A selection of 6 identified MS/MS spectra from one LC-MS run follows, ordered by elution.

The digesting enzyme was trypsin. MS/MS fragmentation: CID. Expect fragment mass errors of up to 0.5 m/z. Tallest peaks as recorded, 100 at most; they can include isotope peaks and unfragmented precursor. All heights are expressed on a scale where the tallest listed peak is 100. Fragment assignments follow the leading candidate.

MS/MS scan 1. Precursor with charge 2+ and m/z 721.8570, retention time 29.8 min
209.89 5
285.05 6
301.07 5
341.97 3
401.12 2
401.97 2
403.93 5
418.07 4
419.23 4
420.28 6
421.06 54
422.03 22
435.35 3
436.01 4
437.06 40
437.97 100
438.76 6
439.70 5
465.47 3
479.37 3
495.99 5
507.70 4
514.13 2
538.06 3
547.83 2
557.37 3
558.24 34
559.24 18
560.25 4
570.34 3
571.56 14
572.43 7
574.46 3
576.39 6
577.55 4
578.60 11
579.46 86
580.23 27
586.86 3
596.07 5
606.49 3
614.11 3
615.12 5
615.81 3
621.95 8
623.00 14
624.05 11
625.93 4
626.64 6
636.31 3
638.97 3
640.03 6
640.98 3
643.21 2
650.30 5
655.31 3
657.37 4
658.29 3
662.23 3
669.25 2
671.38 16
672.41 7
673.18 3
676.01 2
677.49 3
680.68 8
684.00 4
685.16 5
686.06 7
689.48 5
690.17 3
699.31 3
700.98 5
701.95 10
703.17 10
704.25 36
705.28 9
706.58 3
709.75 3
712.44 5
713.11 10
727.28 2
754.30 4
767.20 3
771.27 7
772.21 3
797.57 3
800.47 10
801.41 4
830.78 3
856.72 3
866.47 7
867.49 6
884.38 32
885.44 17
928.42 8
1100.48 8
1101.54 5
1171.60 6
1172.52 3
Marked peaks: y5 (558.24), y6 (671.38), y7 (800.47), y9 (928.42), y11 (1100.48), y12 (1171.60), b7 (514.13), b10 (771.27), b11 (884.38), b11-18 (866.47), precursor-17^2 (713.11), y6 iso1 (672.41), b10 iso1 (772.21), y7 iso1 (801.41), b11 iso1 (885.44), y11 iso1 (1101.54), y12 iso1 (1172.52)
Candidate: GAAAAGDGAEIPQASR via the M+1 peak - 99%
Cleavages seen: 6 of 15
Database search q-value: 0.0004

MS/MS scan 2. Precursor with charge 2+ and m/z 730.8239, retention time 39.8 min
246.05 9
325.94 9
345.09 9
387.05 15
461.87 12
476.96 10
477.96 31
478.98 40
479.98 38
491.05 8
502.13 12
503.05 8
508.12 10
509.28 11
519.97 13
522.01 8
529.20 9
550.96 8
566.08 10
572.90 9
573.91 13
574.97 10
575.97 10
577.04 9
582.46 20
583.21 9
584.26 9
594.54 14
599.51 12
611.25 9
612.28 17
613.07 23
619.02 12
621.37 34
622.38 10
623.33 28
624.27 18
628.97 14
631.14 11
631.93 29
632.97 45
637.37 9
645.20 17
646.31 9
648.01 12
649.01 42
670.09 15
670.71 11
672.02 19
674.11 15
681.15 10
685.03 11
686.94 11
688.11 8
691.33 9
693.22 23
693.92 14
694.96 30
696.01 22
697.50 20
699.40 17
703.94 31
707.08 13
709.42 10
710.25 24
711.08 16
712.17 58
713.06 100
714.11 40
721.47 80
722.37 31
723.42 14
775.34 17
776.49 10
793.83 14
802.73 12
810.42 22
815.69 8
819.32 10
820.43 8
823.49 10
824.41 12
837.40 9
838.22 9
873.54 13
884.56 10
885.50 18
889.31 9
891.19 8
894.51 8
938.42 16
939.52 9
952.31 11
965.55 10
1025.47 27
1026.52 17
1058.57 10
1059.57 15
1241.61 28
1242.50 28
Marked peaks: y2 (246.05), y3 (345.09), y4 (508.12), y5 (623.33), y7 (823.49), y8 (938.42), y9 (1025.47), y11 (1241.61), y11^2 (621.37), b5 (522.01), b8 (837.40), b9 (952.31), b8-18 (819.32), precursor-18^2 (721.47), y8 iso1 (939.52), y9 iso1 (1026.52), y11 iso1 (1242.50)
Candidate: SMSESDTVDYVAR via the M+1 peak - 99%
Cleavages seen: 8 of 12
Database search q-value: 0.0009

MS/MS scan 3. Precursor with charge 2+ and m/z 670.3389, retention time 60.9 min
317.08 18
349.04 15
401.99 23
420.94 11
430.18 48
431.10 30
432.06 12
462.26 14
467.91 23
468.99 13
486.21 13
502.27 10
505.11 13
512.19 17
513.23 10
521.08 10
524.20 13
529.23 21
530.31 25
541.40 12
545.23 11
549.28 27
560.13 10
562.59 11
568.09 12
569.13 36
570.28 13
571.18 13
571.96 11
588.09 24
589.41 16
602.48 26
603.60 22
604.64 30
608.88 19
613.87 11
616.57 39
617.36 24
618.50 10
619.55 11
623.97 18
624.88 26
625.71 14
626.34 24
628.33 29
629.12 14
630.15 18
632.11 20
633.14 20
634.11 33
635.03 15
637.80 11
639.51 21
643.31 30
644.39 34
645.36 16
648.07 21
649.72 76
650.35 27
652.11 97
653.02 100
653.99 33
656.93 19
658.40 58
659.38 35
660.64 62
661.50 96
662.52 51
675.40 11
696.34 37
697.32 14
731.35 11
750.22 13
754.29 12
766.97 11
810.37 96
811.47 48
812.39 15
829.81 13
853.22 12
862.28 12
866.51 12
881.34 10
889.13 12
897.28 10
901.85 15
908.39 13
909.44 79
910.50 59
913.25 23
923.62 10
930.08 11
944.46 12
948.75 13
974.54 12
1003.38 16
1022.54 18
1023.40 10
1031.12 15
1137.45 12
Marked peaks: y4 (462.26), y5 (549.28), y6 (696.34), y7 (810.37), y8 (909.44), y9 (1022.54), y10^2 (569.13), y11^2 (604.64), b3 (317.08), b4 (430.18), b5 (529.23), b6 (643.31), b5-17 (512.19), precursor-18^2 (660.64), y6 iso1 (697.32), y7 iso1 (811.47), y9 iso1 (1023.40)
Candidate: MANLVNFSLDSK via the M+1 peak - 95%
Cleavages seen: 8 of 11
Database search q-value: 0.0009

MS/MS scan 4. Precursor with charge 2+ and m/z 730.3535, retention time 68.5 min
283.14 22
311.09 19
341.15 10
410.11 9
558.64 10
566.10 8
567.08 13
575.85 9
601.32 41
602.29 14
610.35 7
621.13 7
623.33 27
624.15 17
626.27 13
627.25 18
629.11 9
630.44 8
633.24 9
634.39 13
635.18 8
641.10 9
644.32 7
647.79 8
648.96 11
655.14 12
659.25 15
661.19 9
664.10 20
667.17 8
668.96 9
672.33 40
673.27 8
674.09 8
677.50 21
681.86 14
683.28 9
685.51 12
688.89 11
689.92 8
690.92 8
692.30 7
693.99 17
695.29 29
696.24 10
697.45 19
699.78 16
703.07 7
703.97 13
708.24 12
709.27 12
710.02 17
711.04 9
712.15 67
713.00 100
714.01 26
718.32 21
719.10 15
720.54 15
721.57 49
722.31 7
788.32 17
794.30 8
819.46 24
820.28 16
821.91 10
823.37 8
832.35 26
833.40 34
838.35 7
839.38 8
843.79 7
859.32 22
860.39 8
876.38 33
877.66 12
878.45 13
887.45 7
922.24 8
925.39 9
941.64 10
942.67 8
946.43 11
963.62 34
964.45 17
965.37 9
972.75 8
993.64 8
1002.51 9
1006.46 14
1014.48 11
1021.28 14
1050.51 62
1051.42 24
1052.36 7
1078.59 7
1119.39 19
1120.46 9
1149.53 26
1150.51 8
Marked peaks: y3 (341.15), y5 (601.32), y6 (672.33), y7 (819.46), y8 (876.38), y9 (963.62), y10 (1050.51), y11 (1149.53), y12^2 (648.96), b2 (311.09), b3 (410.11), b7 (788.32), b8 (859.32), b9 (1006.46), y9-17 (946.43), a2 (283.14), precursor-18^2 (721.57), y5 iso1 (602.29), y6 iso1 (673.27), y7 iso1 (820.28), b8 iso1 (860.39), y9 iso1 (964.45), y10 iso1 (1051.42), y11 iso1 (1150.51)
Candidate: YFVSSGFAFIHAN - 99%
Precursor mass error: -0.5 ppm
Cleavages seen: 10 of 12
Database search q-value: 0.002

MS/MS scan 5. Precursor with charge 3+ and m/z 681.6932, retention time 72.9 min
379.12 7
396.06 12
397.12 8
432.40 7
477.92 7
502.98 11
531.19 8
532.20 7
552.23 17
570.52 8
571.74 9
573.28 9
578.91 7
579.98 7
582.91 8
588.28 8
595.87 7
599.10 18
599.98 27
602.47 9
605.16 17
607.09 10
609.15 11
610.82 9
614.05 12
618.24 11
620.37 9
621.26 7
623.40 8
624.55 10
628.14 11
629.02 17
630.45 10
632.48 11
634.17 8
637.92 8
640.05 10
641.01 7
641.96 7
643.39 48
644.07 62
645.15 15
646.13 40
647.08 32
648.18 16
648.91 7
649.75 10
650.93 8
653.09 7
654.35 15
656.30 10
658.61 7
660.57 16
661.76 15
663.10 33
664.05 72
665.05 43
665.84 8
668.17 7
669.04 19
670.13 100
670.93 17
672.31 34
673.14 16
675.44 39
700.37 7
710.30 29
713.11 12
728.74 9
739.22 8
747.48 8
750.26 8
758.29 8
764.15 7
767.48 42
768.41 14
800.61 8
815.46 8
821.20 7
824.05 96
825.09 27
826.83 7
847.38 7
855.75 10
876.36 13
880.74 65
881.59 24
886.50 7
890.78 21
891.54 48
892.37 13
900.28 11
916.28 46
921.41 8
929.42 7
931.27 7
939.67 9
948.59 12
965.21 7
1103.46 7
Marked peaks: y5 (618.24), y6 (747.48), y7 (876.36), y8^2 (502.98), y9 (1103.46), y9^2 (552.23), y12^2 (767.48), y13^2 (824.05), y14^2 (880.74), y15^2 (916.28), y16^3 (643.39), b12^2 (713.11), b16^2 (948.59), b8-18 (921.41), precursor-18^3 (675.44)
Candidate: NPALLDWEVKEEIMNLK via the M+1 peak - 99%
Cleavages seen: 11 of 16
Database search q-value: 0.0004

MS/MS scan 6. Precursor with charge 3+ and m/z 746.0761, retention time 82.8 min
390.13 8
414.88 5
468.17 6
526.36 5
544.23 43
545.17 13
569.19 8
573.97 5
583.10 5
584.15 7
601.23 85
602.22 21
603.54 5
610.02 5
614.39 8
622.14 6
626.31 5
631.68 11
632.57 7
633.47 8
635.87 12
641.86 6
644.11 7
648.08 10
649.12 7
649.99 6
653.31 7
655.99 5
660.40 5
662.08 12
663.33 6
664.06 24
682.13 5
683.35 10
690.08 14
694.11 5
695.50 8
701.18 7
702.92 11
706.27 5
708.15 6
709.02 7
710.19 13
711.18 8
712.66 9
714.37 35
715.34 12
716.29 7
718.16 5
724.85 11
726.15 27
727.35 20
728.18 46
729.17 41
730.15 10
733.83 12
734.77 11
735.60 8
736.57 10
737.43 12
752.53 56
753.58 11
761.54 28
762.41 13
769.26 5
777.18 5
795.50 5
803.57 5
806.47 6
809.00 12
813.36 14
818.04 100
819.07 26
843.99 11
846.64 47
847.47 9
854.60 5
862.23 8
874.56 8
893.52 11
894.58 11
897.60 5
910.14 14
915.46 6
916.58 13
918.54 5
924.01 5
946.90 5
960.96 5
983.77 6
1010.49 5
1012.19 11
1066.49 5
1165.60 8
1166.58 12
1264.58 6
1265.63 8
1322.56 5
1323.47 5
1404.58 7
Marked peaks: y3 (390.13), y5 (544.23), y6 (601.23), y7 (714.37), y8 (813.36), b11 (1066.49), b12 (1165.60), b13 (1264.58), b16^2 (761.54), b17^2 (818.04), b18^2 (846.64), y14-18^2 (683.35), y19-18^2 (916.58), b15-18^2 (702.92), b16-18^2 (752.53), b17-18^2 (809.00), y5 iso1 (545.17), y6 iso1 (602.22), y7 iso1 (715.34)
Candidate: TGINPAQIGDVVVGTVLGPGSQR via the M+1 peak - 85%
Cleavages seen: 8 of 22
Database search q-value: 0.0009